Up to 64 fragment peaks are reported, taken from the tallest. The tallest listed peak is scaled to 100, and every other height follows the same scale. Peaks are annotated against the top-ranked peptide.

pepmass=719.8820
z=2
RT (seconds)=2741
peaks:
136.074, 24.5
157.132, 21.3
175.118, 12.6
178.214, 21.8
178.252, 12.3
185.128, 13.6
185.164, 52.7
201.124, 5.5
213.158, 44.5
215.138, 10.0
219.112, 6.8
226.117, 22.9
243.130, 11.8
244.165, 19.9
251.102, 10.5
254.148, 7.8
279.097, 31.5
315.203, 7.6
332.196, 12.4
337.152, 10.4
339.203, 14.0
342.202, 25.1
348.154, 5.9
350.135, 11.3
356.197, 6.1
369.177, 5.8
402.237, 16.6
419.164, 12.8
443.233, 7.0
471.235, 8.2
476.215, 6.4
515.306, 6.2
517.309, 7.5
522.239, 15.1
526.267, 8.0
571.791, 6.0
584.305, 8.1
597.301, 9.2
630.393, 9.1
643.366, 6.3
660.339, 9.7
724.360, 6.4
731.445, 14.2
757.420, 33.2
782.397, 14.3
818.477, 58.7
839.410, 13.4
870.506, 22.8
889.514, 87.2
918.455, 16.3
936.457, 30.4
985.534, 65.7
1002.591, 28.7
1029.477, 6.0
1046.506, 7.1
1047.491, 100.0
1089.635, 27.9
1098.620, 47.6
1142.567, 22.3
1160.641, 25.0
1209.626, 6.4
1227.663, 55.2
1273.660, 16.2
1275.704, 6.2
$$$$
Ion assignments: 175.12 y1 +R | 517.31 y4 +QTL | 630.39 y5 +L | 731.45 y6 +T | 818.48 y7 +S | 889.51 y8 +A | 1002.59 y9 +L | 1089.64 y10 +S | 1160.64 y11 +A | 1275.70 y12 +D | 279.10 b2 +YD | 350.14 b3 +A | 419.16 b4-H2O | 251.10 a2 | 136.07 Imm-Y
ID: YDASLASTLQTLR
Chance of being right: 99%
PTMs: none | Molecular formula: C62H103N17O22 | Error: +2.1 ppm | Matched intensity: 29% | Protein: Uncharacterized protein (I4F81_001126, A0ACC3BKS4) | Location: 427-439 | Precursor neutral mass: 1437.749 Da | Order not shown by the fragments: Q10-L12

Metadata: Sample: Pyropia haitanensis. Recorded for this sample: material: thalli; treatment: hydrated (control). enzyme=trypsin. Acquisition: HCD on Orbitrap Fusion Lumos.